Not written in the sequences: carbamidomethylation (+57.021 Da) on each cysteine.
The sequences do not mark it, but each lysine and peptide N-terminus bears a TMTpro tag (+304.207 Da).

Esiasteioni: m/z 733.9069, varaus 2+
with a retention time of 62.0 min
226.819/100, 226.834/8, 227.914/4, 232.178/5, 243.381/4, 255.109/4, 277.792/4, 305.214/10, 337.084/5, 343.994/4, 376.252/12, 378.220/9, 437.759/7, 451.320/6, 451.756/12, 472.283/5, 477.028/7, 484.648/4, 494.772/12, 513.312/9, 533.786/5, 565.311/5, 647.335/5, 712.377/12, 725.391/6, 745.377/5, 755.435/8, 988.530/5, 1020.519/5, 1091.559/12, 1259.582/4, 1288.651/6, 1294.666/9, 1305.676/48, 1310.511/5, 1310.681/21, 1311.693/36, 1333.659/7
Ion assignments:
565.31	y4
712.38	y5
1091.56	y8
376.25	b1
513.31	b2
755.44	b4
378.22	b4²⁺
451.76	b5²⁺
725.39	p-NH3²⁺
305.21	cleaved tag
Call: AHLEFYLNR
Assignment confidence: 0.95
Not ruled out: none close
Modified residues: only the fixed ones
Calculated monoisotopic mass: 1465.8002 Da
Intensity explained: 22%
Backbone bonds with an ion: 4 of 8
From protein: TPM domain-containing protein (Bd1209, Q6MNN5)
Observed mass: 1465.799 Da

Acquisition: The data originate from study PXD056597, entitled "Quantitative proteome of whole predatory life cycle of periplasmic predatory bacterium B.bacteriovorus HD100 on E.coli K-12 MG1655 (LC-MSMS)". The sample was obtained from Bdellovibrio bacteriovorus HD100. Conditions of this sample: strain: HD100 and K-12 MG1655; material: cell pellet; genotype: wild type; medium: Ca/HEPES buffer. The peptides come from proteins digested with trypsin. The data come from Orbitrap Fusion Lumos.